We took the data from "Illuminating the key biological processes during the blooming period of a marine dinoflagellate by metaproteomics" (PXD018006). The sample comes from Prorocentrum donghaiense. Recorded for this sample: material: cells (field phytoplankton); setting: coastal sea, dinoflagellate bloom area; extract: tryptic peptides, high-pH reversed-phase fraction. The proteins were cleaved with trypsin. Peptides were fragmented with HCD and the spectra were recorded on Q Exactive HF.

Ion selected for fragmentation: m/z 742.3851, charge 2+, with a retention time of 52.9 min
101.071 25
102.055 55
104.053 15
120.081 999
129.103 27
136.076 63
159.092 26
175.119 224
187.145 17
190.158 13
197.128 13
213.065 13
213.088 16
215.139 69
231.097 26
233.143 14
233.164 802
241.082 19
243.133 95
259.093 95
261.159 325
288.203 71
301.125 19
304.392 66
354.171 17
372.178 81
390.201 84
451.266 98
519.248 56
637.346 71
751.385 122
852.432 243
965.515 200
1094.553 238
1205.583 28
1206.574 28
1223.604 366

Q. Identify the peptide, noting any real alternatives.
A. FLEELTNWYIR [secure, 99%]

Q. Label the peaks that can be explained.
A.
- 120.081: Imm-F
- 233.164: a2
- 1223.604: y9
- 261.159: b2
- 852.432: y6
- 1094.553: y8
- 175.119: y1
- 965.515: y7
- 751.385: y5
- 451.266: y3
- 243.133: internal LE
- 259.093: internal EE
- 390.201: b3
- 372.178: internal LEE
- 637.346: y4
- 288.203: y2
- 215.139: internal LT
- 136.076: Imm-Y
- 519.248: b4
- 102.055: Imm-E
- 1206.574: y9-NH3
- 1205.583: y9-H2O
- 159.092: Imm-W
- 231.097: internal EE-CO
- 241.082: internal EE-H2O
- 187.145: internal LT-CO
- 197.128: internal LT-H2O

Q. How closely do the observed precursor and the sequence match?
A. Referenced to the computed m/z of 742.3826, the error is +3.3 ppm.

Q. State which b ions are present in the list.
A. b2, b3 and b4.

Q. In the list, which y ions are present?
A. y1, y2, y3, y4, y5, y6, y7, y8 and y9.

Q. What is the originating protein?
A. Isoleucyl-tRNA synthetase (PCOR1329_LOCUS26076, A0ABN9S303, Prorocentrum cordatum), residues 328 to 338.